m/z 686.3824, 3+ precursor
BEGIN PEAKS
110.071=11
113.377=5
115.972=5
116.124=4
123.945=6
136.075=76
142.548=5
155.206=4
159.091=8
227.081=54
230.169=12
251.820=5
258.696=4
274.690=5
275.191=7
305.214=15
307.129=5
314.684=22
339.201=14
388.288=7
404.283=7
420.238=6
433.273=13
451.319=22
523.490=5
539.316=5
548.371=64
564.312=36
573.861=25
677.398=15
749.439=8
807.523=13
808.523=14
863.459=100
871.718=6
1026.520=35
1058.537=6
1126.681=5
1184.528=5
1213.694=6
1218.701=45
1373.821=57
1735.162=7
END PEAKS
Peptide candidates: {"[TMTpro]-QMIADYLAANNPK[TMTpro]": 0.99}
PTMs: a TMTpro tag on the N-terminus and a TMTpro tag on K13 | Formula: C79[13C]14H151N19[15N]4O26S | Calculated monoisotopic mass: 2056.1272 Da | Precursor error: -0.9 ppm | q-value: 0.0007 | Stretches of unproven order: A4-D5, L7-N11
Peak assignments:
  136.08 imm. Y
  274.69 y2++
  305.21 cleaved tag
  433.27 b1
  451.32 y1
  548.37 y2
  564.31 b2
  677.40 b3
  863.46 b5
  1026.52 b6

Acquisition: The digest was prepared with trypsin. Spectrometer: Orbitrap Exploris 480. Processing: isotope clusters collapsed and converted to charge 1; other peaks left as measured.